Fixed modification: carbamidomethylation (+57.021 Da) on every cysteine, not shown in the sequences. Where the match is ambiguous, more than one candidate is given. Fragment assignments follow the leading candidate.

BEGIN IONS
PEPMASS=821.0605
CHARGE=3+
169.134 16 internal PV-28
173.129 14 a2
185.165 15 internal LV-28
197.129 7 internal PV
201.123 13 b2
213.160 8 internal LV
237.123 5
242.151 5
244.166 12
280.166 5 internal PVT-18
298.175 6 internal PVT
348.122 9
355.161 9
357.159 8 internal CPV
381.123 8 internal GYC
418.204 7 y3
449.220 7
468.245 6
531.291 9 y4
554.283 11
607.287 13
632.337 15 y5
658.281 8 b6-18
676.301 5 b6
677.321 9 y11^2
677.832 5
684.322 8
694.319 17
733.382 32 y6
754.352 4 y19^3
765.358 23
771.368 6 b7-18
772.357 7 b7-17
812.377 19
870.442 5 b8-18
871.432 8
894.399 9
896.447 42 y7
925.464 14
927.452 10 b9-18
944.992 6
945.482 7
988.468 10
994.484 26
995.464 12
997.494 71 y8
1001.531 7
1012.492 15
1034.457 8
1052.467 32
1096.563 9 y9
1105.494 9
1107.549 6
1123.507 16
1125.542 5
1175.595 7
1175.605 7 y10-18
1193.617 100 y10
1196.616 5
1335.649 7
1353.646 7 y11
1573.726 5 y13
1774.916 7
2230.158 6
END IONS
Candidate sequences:
* TVMENTLVGYCPVTYTTLNER (confidence 99%)
Modifications: only the fixed ones; Mass error: -2.8 ppm; Backbone bonds with an ion: 12 of 20; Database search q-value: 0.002; Organism: Nematostella vectensis; Cleavage: one end was not made by the enzyme; Residues whose order the peaks leave open: T1-V2, M3-T6, L7-V8, G9-Y10, N19-R21

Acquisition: Organism: Nematostella vectensis. Proteins were cut into peptides with trypsin. Acquired on Q Exactive. Peaks come from MaxQuant's processed lists, in which most multiply charged fragments are given as 1+.